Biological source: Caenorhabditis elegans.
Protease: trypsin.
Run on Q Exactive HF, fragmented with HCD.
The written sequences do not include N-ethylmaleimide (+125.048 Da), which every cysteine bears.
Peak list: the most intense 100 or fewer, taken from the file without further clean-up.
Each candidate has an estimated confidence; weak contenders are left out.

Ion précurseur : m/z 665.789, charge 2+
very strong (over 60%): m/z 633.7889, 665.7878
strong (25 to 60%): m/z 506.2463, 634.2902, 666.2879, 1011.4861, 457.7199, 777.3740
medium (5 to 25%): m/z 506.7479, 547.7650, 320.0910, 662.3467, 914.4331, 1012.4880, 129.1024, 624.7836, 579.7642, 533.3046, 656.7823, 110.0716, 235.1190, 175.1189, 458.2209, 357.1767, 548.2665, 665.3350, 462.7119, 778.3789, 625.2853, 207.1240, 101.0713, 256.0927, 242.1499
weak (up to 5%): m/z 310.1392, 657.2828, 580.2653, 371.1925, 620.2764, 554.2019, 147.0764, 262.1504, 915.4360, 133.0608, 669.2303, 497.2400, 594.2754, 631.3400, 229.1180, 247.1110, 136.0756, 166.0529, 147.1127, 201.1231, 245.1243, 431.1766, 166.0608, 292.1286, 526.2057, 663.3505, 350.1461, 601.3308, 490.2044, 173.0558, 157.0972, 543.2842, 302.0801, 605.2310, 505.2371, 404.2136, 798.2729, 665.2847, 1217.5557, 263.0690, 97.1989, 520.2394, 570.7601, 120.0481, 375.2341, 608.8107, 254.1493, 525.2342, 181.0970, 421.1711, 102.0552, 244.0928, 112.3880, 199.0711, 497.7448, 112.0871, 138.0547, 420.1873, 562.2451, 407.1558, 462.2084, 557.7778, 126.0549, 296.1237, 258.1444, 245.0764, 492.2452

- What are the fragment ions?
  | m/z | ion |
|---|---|
| 633.79 | p-CH4SO++ |
| 665.79 | p++ |
| 506.25 | y9++ |
| 634.29 | p-CH4SO++ isotope |
| 666.29 | p++ isotope |
| 1011.49 | y9 |
| 457.72 | y8++ |
| 777.37 | y7 |
| 506.75 | y9++ isotope |
| 547.77 | y10-CH4SO++ |
| 320.09 | b3 |
| 662.35 | y6 |
| 914.43 | y8 |
| 1012.49 | y9 isotope |
| 579.76 | y10++ |
| 533.30 | y5 |
| 656.78 | p-H2O++ |
| 110.07 | imm(H) |
| 235.12 | int. PH |
| 175.12 | y1 |
| 458.22 | y8++ isotope |
| 548.27 | y10-CH4SO++ isotope |
| 778.38 | y7 isotope |
| 207.12 | int. PH-CO |
| 256.09 | b3-CH4SO |
| 657.28 | p-H2O++ isotope |
| 580.27 | y10++ isotope |
| 554.20 | b5 |
| 262.15 | y2 |
| 915.44 | y8 isotope |
| 669.23 | b6 |
| 497.24 | y9-H2O++ |
| 201.12 | int. LS |
| 245.12 | y2-NH3 |
| 526.21 | b10-H2O++ |
| 663.35 | y6 isotope |
| 350.15 | int. PHD |
| 490.20 | b5-CH4SO |
| 173.06 | b2 |
| 302.08 | b3-H2O |
| 605.23 | b6-CH4SO |
| 798.27 | b7 |
| 263.07 | int. DM(+15.99) |
| 570.76 | y10-H2O++ |
| 375.23 | y3 |
| 102.06 | imm(E) |
| 497.74 | y9-H2O++ isotope |
| 112.09 | imm(R-NH3) |
| 245.08 | int. DE |

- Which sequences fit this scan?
  GDM(+15.99)PHDEGTLSR (prob. 0.99)

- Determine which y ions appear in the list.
  y1, y2, y3, y5, y6, y7, y8, y9 and y10.

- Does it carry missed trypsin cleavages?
  No missed sites.

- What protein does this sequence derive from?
  Calponin-like protein OV9M (clik-1, Q23050), residues 275 to 286.

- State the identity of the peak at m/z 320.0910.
  The identity of the m/z 320.0910 peak is b3: the first 3 residues (GDM), charge 1+.